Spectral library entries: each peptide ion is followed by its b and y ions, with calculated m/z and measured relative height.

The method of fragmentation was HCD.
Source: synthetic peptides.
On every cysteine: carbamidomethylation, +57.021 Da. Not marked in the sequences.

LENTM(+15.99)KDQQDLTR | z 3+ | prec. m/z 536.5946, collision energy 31
175.119 80 y_1
243.134 460 b_2
276.167 90 y_2
357.177 40 b_3
389.251 220 y_3
424.695 20 b_7²⁺
488.724 20 b_8²⁺
502.262 110 y_8²⁺
504.278 250 y_4
575.780 190 y_9²⁺
626.304 270 y_10²⁺
632.336 180 y_5
666.809 30 b_11²⁺
683.325 999 y_11²⁺
747.846 400 y_12²⁺
760.395 160 y_6
875.422 260 y_7
1003.517 140 y_8
1150.552 20 y_9

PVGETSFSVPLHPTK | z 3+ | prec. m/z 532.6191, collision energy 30
147.113 130 y_1
197.128 100 b_2
248.160 20 y_2
254.150 20 b_3
345.213 250 y_3
346.708 450 y_6²⁺
383.193 120 b_4
396.242 10 y_7²⁺
482.272 130 y_4
484.240 70 b_5
571.272 150 b_6
595.356 50 y_5
692.409 999 y_6
718.341 70 b_7
749.899 20 y_14²⁺
791.477 50 y_7
805.373 110 b_8
878.509 120 y_8
904.441 10 b_9
1025.578 10 y_9

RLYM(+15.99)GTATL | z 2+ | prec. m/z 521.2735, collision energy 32
132.102 440 y_1
233.150 649 y_2
270.192 50 b_2
290.649 100 b_4²⁺
319.160 40 b_5²⁺
369.684 150 b_6²⁺
433.256 120 b_3
455.726 140 b_8²⁺
580.291 280 b_4
637.313 200 b_5
738.360 519 b_6
809.397 999 b_7
910.445 440 b_8

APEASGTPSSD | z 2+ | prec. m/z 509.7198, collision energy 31
134.045 549 y_1
169.097 310 b_2
221.077 999 y_2
298.140 490 b_3
308.109 150 y_3
369.177 160 b_4
405.162 859 y_4
513.230 110 b_6
614.278 759 b_7
798.363 150 b_9

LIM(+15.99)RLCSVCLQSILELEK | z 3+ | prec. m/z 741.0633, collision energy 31
147.113 160 y_1
227.175 190 b_2
276.155 130 y_2
389.239 240 y_3
445.733 130 b_7²⁺
495.267 90 b_8²⁺
518.282 280 y_4
575.282 170 b_9²⁺
616.831 50 y_10²⁺
631.366 460 y_5
631.825 70 b_10²⁺
643.396 120 b_5
666.366 40 y_11²⁺
695.854 40 b_11²⁺
739.370 60 b_12²⁺
744.450 250 y_6
803.427 180 b_6
831.482 999 y_7
890.459 320 b_7
924.490 60 y_15²⁺
959.541 549 y_8
989.527 639 b_8
998.007 170 y_16²⁺
1054.549 50 y_17²⁺
1072.625 330 y_9
1149.558 210 b_9
1232.656 290 y_10
1262.642 130 b_10

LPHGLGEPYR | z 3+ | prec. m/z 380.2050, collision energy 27
175.119 170 y_1
218.121 430 y_3²⁺
338.182 190 y_2
348.203 20 b_3
352.690 50 b_7²⁺
405.224 100 b_4
435.235 999 y_3
464.735 110 y_8²⁺
513.262 110 y_9²⁺
518.309 40 b_5
564.278 40 y_4
575.330 160 b_6
621.299 90 y_5
704.373 70 b_7
734.383 20 y_6
791.405 110 y_7

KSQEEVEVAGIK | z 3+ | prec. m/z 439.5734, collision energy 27
147.113 230 y_1
194.631 20 y_4²⁺
216.134 80 b_2
237.121 20 b_4²⁺
244.166 60 y_5²⁺
260.197 90 y_2
301.643 60 b_5²⁺
317.218 300 y_3
344.193 70 b_3
351.177 20 b_6²⁺
358.221 40 y_7²⁺
388.255 669 y_4
415.698 20 b_7²⁺
473.235 270 b_4
487.324 689 y_5
529.262 20 b_10²⁺
585.804 10 b_11²⁺
602.278 939 b_5
616.366 999 y_6
701.346 370 b_6
715.435 240 y_7
830.389 260 b_7
844.477 20 y_8
929.457 30 b_8